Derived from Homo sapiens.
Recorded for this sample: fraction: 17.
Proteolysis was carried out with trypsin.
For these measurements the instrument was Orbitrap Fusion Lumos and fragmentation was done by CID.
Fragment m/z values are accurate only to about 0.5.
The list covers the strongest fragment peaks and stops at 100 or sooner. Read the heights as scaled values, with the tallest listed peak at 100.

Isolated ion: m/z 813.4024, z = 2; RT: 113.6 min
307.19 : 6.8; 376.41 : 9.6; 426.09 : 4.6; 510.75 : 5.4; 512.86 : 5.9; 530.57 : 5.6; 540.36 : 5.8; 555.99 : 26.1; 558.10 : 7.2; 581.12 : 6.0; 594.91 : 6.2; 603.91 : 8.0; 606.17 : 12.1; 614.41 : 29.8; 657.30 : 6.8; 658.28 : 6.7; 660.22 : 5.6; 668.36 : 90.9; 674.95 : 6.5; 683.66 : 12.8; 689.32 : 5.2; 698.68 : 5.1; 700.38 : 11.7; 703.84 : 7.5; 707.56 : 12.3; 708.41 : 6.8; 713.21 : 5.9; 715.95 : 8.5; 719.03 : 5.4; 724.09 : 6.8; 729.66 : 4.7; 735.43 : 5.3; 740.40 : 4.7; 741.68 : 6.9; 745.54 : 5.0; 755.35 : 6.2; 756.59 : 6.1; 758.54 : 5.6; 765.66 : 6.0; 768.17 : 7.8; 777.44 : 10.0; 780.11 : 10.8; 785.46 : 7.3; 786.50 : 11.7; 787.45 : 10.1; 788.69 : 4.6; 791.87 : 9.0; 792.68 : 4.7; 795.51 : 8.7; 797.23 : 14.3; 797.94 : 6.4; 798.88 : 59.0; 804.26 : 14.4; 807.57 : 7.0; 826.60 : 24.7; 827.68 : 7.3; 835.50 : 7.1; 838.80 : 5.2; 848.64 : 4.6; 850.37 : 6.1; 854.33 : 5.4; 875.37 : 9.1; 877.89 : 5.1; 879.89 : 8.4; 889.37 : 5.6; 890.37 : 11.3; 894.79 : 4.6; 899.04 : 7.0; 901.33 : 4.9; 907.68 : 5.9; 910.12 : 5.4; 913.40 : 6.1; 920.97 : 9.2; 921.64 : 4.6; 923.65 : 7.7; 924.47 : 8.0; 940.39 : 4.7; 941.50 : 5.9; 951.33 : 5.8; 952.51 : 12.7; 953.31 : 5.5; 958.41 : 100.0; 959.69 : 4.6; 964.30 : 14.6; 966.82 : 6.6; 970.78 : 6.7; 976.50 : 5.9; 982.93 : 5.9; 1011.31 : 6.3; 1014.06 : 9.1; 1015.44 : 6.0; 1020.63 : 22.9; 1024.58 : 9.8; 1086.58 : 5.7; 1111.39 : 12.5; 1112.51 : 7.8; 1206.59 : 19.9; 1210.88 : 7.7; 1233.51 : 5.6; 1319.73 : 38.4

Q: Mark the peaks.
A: 307.19 = y(2) +QC(cam); 606.17 = y(4) +WI; 958.41 = y(8); 1086.58 = y(9) +Q; 1233.51 = y(10) +F; 540.36 = b(2) +(tmt)-YF; 668.36 = b(3) +Q; 1020.63 = b(7); 1206.59 = b(8) +W; 1319.73 = b(9) +I; 689.32 = y(5)-H2O; 940.39 = y(8)-H2O; 941.50 = y(8)-NH3; 804.26 = prec-H2O 2+

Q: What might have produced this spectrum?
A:
  (tmt)-YFQPPGTWIQC(cam) | 99%

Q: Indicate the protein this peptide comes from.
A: 60S ribosomal export protein NMD3 (NMD3, Q96D46), residues 61 to 71.

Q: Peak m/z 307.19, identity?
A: mz=307.19; ion=y(2); description=the last 2 residues (QC), charge 1+

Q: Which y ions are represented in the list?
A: y2, y4, y8, y9 and y10.